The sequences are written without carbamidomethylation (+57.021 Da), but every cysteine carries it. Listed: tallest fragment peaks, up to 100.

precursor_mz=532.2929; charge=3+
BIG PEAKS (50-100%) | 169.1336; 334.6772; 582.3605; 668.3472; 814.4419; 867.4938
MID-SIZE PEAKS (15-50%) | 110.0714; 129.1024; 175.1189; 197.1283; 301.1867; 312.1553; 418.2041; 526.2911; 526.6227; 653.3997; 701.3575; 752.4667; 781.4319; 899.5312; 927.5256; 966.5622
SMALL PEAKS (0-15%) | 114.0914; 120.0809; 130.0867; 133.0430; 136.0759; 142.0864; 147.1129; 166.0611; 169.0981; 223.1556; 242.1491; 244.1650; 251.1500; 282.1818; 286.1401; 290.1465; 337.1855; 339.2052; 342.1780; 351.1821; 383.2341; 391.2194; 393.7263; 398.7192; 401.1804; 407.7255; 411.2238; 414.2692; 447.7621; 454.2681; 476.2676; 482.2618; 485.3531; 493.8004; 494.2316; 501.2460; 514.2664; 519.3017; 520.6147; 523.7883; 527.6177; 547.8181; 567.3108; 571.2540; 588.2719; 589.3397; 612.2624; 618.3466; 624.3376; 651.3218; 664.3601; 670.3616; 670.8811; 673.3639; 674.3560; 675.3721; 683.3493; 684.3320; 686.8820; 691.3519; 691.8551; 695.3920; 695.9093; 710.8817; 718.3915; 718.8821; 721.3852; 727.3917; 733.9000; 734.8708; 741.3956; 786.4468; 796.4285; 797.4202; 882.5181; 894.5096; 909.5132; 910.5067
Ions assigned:
- y1, 175.1189
- y2, 290.1465
- y3, 418.2041
- y5, 668.3472
- y5²⁺, 334.6772
- y6, 781.4319
- y6²⁺, 391.2194
- y7, 894.5096
- y7²⁺, 447.7621
- y9²⁺, 547.8181
- y12²⁺, 733.9000
- b4, 501.2460
- b5, 588.2719
- b6, 701.3575
- b6²⁺, 351.1821
- b7, 814.4419
- b7²⁺, 407.7255
- b8, 927.5256
- b10²⁺, 589.3397
- b12²⁺, 710.8817
- y3-NH3, 401.1804
- y4-NH3, 514.2664
- y5-NH3, 651.3218
- b6-H2O, 683.3493
- b6-NH3, 684.3320
- b6-H2O²⁺, 342.1780
- b7-H2O, 796.4285
- b7-NH3, 797.4202
- b7-H2O²⁺, 398.7192
- b8-H2O, 909.5132
- b8-NH3, 910.5067
- b9-H2O²⁺, 523.7883
- a6, 673.3639
- a7, 786.4468
- a8, 899.5312
- prec-H2O³⁺, 526.2911
- prec-NH3³⁺, 526.6227
- int IH-CO, 223.1556
- int LQ, 242.1491
- int IH, 251.1500
- imm H, 110.0714
Possible peptides: {"QTRDSLLIHLQDR": "99%"}
Share of listed intensity explained: 49%; Bonds covered: 9 of 12

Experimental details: The sample: run type: standard. Fragmented using HCD. Material: synthetic peptides.